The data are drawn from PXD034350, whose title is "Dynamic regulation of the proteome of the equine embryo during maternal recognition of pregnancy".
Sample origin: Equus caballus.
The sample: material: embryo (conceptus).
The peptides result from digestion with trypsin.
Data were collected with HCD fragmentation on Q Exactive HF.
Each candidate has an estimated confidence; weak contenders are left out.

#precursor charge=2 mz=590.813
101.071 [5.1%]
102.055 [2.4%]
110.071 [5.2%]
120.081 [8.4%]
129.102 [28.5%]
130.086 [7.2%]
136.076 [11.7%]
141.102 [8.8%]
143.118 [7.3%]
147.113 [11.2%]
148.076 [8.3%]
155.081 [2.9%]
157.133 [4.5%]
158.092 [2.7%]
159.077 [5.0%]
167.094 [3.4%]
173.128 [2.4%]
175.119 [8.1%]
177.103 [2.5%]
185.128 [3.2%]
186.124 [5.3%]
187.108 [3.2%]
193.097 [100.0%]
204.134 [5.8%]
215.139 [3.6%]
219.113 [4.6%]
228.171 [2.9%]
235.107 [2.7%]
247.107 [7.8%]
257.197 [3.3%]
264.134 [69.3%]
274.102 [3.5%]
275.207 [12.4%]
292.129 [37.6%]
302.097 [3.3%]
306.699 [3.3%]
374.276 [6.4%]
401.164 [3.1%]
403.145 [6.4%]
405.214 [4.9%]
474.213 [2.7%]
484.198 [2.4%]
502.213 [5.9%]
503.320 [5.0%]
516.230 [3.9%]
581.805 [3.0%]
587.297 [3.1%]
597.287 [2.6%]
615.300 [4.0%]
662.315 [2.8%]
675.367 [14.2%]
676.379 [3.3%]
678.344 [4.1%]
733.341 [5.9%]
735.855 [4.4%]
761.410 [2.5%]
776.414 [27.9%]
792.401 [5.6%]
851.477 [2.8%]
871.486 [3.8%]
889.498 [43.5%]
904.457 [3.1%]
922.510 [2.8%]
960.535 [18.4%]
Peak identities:
y1 +K	147.113
y2 +K	275.207
y3 +V	374.276
y4 +E	503.320
y6 +GD	675.367
y7 +T	776.414
y8 +L	889.498
y9 +A	960.535
b2 +[Carbamidomethyl]-YA	292.129
b3 +L	405.214
y1-H2O	129.102
y1-NH3	130.086
y2-H2O	257.197
y8-H2O	871.486
a1	193.097
a2	264.134
precursor-H2O^2	581.805
int. AL-CO	157.133
int. TG	159.077
int. AL	185.128
int. LT	215.139
int. VK	228.171
int. TGD	274.102
int. GDE	302.097
int. GDEV	401.164
int. TGDE	403.145
Imm-E	102.055
Imm-Y	136.076
Matches:
* [Carbamidomethyl]-YALTGDEVKK (moderate, 80%)
Precursor neutral mass: 1179.611 Da